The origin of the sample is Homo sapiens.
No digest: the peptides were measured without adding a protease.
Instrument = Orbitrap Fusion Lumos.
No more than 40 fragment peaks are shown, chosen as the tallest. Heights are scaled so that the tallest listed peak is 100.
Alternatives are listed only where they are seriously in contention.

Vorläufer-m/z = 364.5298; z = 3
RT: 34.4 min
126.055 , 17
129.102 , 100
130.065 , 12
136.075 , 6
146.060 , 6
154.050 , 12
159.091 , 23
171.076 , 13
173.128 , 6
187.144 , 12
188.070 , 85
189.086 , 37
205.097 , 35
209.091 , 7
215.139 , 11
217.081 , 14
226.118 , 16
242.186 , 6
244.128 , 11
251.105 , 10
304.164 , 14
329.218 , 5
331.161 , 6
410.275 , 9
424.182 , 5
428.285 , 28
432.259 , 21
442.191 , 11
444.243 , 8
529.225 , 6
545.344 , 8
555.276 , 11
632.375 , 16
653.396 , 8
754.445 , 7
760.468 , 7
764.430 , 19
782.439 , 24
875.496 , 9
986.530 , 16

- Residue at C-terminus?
  Tryptophan, written W.

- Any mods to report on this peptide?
  Modifications to report: none.

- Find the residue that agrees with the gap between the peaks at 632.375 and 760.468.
  Subtraction gives 128.093, which matches the residue mass of lysine (K) (128.095).

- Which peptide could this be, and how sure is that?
  * SEDKSIKVW (0.99)

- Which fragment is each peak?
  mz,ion
159.091,imm W
189.086,a2
205.097,y1
217.081,b2
304.164,y2
329.218,int. KSI
331.161,int. DKS
428.285,int. SIKV
432.259,y3
442.191,b4-H2O
444.243,b8²⁺
529.225,b5-H2O
545.344,y4
632.375,y5
760.468,y6
875.496,y7
986.530,y8-H2O

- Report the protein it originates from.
  POC1 centriolar protein homolog B (POC1B, Q8TC44), residues 121 to 129.